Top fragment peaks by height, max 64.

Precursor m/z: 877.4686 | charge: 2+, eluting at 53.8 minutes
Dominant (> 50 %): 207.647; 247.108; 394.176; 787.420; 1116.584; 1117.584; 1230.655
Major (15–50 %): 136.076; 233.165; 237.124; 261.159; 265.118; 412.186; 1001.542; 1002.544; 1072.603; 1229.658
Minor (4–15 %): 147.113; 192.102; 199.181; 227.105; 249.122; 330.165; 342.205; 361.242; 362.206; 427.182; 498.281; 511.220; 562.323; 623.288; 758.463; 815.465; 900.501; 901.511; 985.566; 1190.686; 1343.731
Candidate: YTFLLDTLPEAETLK
Chance of being right: 99%
Mods: none | Molecular formula: C82H128N16O26 | Monoisotopic mass: 1752.9186 Da | Mass error: +2.3 ppm | Explained intensity: 59% | Backbone bonds with an ion: 9 of 14 | Order not fixed by the main ion series: Y1-T2, P9-E12, T13-L14
Assigned peaks:
ion	m/z
Y immonium	136.076
y1	147.113
internal-FL-CO	233.165
a2	237.124
b2-H2O	247.108
internal-TF	249.122
internal-FL	261.159
b2	265.118
internal-LDT	330.165
y3	361.242
internal-TFL	362.206
b3-H2O	394.176
b3	412.186
internal-PEAE	427.182
y7	787.420
y8	900.501
y8 iso1	901.511
y9	1001.542
y10	1116.584
y11	1229.658

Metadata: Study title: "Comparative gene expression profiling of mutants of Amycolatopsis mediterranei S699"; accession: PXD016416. Sampled organism(s): Amycolatopsis mediterranei S699. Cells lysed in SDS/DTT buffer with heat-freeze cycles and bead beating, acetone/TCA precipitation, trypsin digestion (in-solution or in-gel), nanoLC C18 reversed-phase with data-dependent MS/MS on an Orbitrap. Experimental condition: material: cells. Digestion enzyme: trypsin. The instrument in this experiment was Q Exactive.